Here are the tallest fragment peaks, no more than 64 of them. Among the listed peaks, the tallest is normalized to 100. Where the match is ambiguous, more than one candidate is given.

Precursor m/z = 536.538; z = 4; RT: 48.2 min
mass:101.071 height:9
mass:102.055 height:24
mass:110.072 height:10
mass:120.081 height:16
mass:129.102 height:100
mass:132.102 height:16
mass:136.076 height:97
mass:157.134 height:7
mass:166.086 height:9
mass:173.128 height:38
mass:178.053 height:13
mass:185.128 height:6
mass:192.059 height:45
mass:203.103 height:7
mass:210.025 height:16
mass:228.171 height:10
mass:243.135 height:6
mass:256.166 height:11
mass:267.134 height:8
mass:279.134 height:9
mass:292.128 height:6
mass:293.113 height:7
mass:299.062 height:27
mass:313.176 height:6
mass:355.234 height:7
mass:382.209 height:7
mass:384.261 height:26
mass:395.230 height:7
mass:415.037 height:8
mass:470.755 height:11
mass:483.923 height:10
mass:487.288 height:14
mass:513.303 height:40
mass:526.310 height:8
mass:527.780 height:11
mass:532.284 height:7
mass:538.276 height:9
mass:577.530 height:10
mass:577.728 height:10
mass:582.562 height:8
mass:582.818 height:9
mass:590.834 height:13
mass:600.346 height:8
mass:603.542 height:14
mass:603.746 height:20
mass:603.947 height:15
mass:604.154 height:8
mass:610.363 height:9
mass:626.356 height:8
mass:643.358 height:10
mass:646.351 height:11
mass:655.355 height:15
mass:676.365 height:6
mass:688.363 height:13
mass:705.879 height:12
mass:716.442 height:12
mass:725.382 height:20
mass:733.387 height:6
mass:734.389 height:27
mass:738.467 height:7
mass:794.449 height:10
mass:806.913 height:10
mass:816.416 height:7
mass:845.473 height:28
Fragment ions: 166.086: y1 +F, 267.134: y2 +T, 395.230: y3 +K, 610.363: y5 +SK, 526.310: y9 2+, 590.834: y10 2+ +E, 655.355: y11 2+ +E, 705.879: y12 2+ +T, 734.389: y13 2+ +G, 384.261: b4, 513.303: b5 +E, 676.365: b6 +Y, 733.387: b7 +G, 646.351: y11-H2O 2+, 725.382: y13-H2O 2+, 806.913: y14-H2O 2+, 816.416: b8-H2O, 532.284: p-NH3 4+, 256.166: internal-AAI, 102.055: immonium E, 120.081: immonium F, 136.076: immonium Y
Top hit: KAAIEYGTEEDVVKSKKTF
Assignment confidence: 99%
Mods: none
Chemical formula: C96H155N23O32
Share of listed intensity explained: 39%
Bond coverage: 11 of 18
Source protein: Neurobeachin (NBEA, Q8NFP9)
Position in protein: 2096-2114
Protein's organism: Homo sapiens
Precursor neutral mass: 2142.123 Da
Order taken from the database: K1-I4, D11-K14, S15-K16

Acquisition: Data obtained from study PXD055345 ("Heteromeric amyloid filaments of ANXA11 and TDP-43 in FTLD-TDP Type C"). Source organism: Homo sapiens. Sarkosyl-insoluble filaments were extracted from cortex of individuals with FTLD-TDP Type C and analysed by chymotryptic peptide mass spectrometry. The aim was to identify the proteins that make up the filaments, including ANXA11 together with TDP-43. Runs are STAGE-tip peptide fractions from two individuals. Enzyme: chymotrypsin. MS/MS on Q Exactive Plus, fragmentation by HCD.